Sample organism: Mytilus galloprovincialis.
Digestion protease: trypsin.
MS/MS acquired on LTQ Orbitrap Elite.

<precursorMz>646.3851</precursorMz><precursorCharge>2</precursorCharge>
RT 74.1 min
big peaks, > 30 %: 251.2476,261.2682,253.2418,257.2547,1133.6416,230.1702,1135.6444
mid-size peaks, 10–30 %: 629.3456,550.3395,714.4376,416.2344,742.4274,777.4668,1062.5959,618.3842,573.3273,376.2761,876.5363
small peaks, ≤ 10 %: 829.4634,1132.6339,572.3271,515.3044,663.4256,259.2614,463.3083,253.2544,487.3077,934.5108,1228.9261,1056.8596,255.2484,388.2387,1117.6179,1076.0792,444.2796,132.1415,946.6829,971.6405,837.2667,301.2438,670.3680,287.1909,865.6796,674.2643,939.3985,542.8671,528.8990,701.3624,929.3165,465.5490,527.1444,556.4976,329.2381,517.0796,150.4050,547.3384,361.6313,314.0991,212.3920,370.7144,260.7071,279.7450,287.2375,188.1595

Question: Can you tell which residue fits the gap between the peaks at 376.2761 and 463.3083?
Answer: The step is 87.0322; serine (S) has residue mass 87.0320 and matches it.

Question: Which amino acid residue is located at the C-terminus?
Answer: K, that is, lysine.

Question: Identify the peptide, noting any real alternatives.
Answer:
  [TMT6plex]-GEVNISSK[TMT6plex]	99%

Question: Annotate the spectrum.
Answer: 230.17: whole tag | 629.35: b4 | 550.34: y3 | 714.44: a5 | 416.23: b2 | 742.43: b5 | 777.47: y5 | 376.28: y1 | 876.54: y6 | 829.46: b6 | 515.30: b3 | 663.43: y4 | 463.31: y2 | 487.31: a3 | 388.24: a2 | 287.19: b1

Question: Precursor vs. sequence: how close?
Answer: Compared with the calculated m/z (646.3847), the error amounts to +0.6 ppm.

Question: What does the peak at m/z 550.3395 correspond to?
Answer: m/z 550.3395 represents y3, namely the last 3 residues (SSK), charge 1+.